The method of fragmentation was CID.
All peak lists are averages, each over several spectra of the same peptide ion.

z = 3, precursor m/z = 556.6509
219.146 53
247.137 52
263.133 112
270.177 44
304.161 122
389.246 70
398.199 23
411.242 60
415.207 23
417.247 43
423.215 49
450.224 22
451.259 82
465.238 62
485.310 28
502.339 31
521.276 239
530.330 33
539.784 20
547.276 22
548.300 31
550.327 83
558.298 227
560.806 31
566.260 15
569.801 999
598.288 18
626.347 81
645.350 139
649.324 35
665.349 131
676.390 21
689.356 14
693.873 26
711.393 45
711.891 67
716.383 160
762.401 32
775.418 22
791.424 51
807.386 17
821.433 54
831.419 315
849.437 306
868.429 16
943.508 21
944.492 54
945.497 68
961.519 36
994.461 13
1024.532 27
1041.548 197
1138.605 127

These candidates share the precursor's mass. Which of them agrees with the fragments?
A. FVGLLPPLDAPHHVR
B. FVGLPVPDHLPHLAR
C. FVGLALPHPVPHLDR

FVGLLPPLDAPHHVR, choice A.

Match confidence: 99%
Assignments: 219.146 a2; 247.137 b2; 270.177 internal VGL; 304.161 b3; 389.246 a4; 411.242 y3; 417.247 b4; 423.215 internal PPLD; 502.339 a5; 521.276 y9++; 530.330 b5; 548.300 y4; 560.806 y10-H2O++; 569.801 y10++; 626.347 y11++; 645.350 y5; 711.393 y13++; 711.891 y13++ isotope; 716.383 y6; 831.419 y7; 944.492 y8; 1024.532 y9-NH3; 1041.548 y9; 1138.605 y10